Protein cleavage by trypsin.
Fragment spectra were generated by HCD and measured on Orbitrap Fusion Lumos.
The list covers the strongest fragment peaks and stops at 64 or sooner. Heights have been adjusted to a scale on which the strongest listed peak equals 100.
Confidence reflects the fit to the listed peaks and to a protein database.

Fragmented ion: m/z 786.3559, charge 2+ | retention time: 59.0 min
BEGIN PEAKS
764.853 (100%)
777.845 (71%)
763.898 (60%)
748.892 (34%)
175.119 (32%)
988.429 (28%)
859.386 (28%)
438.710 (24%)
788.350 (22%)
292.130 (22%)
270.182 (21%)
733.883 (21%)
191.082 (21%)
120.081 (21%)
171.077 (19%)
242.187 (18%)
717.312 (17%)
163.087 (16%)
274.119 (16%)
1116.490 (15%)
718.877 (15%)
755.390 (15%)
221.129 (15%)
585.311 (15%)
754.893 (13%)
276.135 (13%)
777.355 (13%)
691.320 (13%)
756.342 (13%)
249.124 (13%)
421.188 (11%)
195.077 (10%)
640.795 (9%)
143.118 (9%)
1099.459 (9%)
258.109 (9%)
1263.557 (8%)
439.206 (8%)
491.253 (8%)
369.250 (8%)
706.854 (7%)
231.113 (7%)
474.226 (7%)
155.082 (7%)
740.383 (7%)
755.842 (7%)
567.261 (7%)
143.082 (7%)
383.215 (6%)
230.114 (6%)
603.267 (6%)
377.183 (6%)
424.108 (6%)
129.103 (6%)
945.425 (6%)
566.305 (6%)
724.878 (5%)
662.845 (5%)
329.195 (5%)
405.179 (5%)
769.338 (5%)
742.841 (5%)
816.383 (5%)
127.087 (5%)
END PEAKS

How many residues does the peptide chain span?
12 residues.

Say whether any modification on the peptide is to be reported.
Affirmative: carbamylation on the N-terminus and carbamidomethylation on C10.

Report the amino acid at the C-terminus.
Arginine, i.e. R.

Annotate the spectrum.
777.85 parent-NH3^2; 175.12 y1; 988.43 y8-NH3; 859.39 y7-NH3; 438.71 y7^2; 788.35 y6-NH3; 292.13 b2; 191.08 b1; 120.08 immonium F; 717.31 y5-NH3; 163.09 a1; 274.12 b2-H2O; 1116.49 y9-NH3; 221.13 internal TF-CO; 276.14 internal FQ; 777.36 parent-H2O^2; 691.32 y11^2; 249.12 internal TF; 421.19 b3-H2O; 640.80 y10^2; 258.11 internal QE; 1263.56 y10-NH3; 491.25 y3; 231.11 internal TF-H2O; 474.23 y3-NH3; 567.26 b4; 143.08 internal AA; 230.11 internal QE-CO; 603.27 y4-NH3; 377.18 internal TFQ; 405.18 internal FQE

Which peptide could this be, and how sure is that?
[Carbamyl]-FTFQEAANEC[Carbamidomethyl]RR, 0.90

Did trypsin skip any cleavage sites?
missed=1; after R11.